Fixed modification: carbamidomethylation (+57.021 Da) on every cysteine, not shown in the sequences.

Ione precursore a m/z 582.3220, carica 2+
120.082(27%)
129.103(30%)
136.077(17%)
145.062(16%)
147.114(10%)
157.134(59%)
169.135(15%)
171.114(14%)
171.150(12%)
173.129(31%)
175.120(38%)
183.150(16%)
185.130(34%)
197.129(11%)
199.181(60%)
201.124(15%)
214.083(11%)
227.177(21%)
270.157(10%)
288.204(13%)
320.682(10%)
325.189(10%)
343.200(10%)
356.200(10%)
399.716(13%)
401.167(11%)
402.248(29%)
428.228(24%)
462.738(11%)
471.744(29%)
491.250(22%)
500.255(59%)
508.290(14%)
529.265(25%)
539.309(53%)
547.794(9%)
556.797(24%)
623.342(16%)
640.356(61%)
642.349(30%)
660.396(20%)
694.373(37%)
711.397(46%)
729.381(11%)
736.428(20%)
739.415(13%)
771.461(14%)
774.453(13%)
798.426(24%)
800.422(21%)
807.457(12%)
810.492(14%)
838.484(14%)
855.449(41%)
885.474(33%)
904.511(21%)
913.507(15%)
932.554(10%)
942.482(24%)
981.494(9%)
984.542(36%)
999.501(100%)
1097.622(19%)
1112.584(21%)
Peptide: GSSPVLFIESK, 0.90
Formula: C53H86N12O17
Precursor mass error: +5.2 ppm
Bonds covered: 5 of 10
Residues the ladder does not order: G1-S2, P4-V5, F7-S10
Fragment annotation: 147.114 -> y1 | 623.342 -> y5 | 736.428 -> y6 | 932.554 -> y8 | 145.062 -> b2 | 129.103 -> y1-H2O | 214.083 -> b3-H2O | 120.082 -> imm(F)

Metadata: The material is from Arabidopsis thaliana. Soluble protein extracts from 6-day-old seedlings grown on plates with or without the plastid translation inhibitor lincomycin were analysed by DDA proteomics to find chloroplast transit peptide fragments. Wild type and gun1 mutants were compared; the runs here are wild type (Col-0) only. Conditions of this sample: strain: Col-0; genotype: wild type; material: seedlings (cotyledons); treatment: lincomycin; time: 6 days after sowing; extract: soluble protein fraction. Peptides were generated by digestion with trypsin. Source instrument: Q Exactive.